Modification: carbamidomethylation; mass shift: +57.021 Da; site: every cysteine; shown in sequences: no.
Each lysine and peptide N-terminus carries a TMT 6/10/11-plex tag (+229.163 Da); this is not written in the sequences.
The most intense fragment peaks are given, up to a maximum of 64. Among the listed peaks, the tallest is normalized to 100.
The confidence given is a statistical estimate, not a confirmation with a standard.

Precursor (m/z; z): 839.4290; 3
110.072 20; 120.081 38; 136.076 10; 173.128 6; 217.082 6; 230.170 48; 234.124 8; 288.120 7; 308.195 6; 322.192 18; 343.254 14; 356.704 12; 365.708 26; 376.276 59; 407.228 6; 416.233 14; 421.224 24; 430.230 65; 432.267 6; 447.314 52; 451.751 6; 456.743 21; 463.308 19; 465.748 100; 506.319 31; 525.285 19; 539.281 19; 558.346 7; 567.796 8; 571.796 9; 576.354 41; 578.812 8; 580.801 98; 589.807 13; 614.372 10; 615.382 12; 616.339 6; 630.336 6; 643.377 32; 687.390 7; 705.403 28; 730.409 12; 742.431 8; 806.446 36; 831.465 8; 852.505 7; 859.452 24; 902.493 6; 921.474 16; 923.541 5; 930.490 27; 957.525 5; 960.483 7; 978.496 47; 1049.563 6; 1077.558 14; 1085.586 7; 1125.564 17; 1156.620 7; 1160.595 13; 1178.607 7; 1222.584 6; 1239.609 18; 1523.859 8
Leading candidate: LYHSEAFTVNFGDTEEAK (99%)
Theoretical neutral mass: 2515.2637 Da
Precursor mass error: +0.6 ppm
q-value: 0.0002
Protein's organism: Homo sapiens
Observed mass: 2515.265 Da
Residues the ladder does not order: none
Peak assignments:
110.072 20 <H immonium>; 120.081 38 <F immonium>; 136.076 10 <Y immonium>; 173.128 6 <n/a>; 217.082 6 <int SE>; 230.170 48 <cleaved tag>; 234.124 8 <n/a>; 288.120 7 <int SEA>; 308.195 6 <n/a>; 322.192 18 <b3++>; 343.254 14 <b1>; 356.704 12 <b4-H2O++>; 365.708 26 <b4++>; 376.276 59 <y1>; 407.228 6 <n/a>; 416.233 14 <n/a>; 421.224 24 <b5-H2O++>; 430.230 65 <b5++>; 432.267 6 <n/a>; 447.314 52 <y2>; 451.751 6 <n/a>; 456.743 21 <b6-H2O++>; 463.308 19 <n/a>; 465.748 100 <b6++>; 506.319 31 <b2>; 525.285 19 <n/a>; 539.281 19 <b7++>; 558.346 7 <y3-H2O>; 567.796 8 <n/a>; 571.796 9 <n/a>; 576.354 41 <y3>; 578.812 8 <n/a>; 580.801 98 <b8-H2O++>; 589.807 13 <b8++>; 614.372 10 <n/a>; 615.382 12 <a3>; 616.339 6 <n/a>; 630.336 6 <b9-H2O++>; 643.377 32 <b3>; 687.390 7 <y4-H2O>; 705.403 28 <y4>; 730.409 12 <b4>; 742.431 8 <n/a>; 806.446 36 <y5>; 831.465 8 <n/a>; 852.505 7 <n/a>; 859.452 24 <b5>; 902.493 6 <a6>; 921.474 16 <y6>; 923.541 5 <n/a>; 930.490 27 <b6>; 957.525 5 <n/a>; 960.483 7 <y7-H2O>; 978.496 47 <y7>; 1049.563 6 <a7>; 1077.558 14 <b7>; 1085.586 7 <n/a>; 1125.564 17 <y8>; 1156.620 7 <n/a>; 1160.595 13 <b8-H2O>; 1178.607 7 <b8>; 1222.584 6 <y9-NH3>; 1239.609 18 <y9>; 1523.859 8 <n/a>

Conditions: The sample was prepared from Homo sapiens. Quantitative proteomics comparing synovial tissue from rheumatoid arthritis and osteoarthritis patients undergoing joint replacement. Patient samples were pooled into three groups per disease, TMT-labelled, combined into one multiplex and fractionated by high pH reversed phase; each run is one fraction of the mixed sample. The sample: run type: fraction series; material: synovial tissue; mixed groups: rheumatoid arthritis pools and osteoarthritis pools; extract: high pH reversed-phase peptide fraction. Enzyme used for proteolysis: trypsin. These are HCD spectra acquired on Q Exactive.